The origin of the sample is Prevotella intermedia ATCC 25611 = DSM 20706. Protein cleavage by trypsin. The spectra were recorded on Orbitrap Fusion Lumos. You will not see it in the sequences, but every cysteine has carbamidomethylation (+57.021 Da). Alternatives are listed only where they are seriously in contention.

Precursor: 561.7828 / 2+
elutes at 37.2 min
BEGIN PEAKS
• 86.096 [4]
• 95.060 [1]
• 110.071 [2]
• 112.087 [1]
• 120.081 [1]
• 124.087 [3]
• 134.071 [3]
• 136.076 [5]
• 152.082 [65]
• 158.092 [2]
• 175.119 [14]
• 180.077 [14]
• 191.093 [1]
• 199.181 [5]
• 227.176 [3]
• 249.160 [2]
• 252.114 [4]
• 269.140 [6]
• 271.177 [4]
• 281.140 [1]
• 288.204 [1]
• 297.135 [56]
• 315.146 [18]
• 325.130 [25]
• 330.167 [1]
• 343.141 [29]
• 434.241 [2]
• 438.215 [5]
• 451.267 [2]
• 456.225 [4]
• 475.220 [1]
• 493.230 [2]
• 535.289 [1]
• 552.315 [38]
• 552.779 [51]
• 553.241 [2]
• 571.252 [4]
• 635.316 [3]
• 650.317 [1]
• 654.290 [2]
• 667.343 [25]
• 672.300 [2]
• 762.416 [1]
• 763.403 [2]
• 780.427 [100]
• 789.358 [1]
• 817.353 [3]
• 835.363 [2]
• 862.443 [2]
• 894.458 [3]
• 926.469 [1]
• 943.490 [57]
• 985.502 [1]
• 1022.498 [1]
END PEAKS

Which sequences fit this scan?
[Acetyl]-HYIDTYLR (prob. 90%)

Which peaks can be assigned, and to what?
immonium L/I at 86.096; immonium H at 110.071; immonium R-NH3 at 112.087; immonium Y at 136.076; a_1 at 152.082; y_1-NH3 at 158.092; y_1 at 175.119; b_1 at 180.077; y_2-NH3 at 271.177; y_2 at 288.204; a_2 at 315.146; b_2-H2O at 325.130; int IDT at 330.167; b_2 at 343.141; y_3-NH3 at 434.241; b_3-H2O at 438.215; y_3 at 451.267; b_3 at 456.225; int YIDT at 493.230; y_4-NH3 at 535.289; y_4 at 552.315; parent-H2O^2+ at 552.779; b_4-H2O at 553.241; b_4 at 571.252; y_5-NH3 at 650.317; b_5-H2O at 654.290; y_5 at 667.343; b_5 at 672.300; y_6-H2O at 762.416; y_6-NH3 at 763.403; y_6 at 780.427; b_6-H2O at 817.353; b_6 at 835.363; y_7-NH3 at 926.469; y_7 at 943.490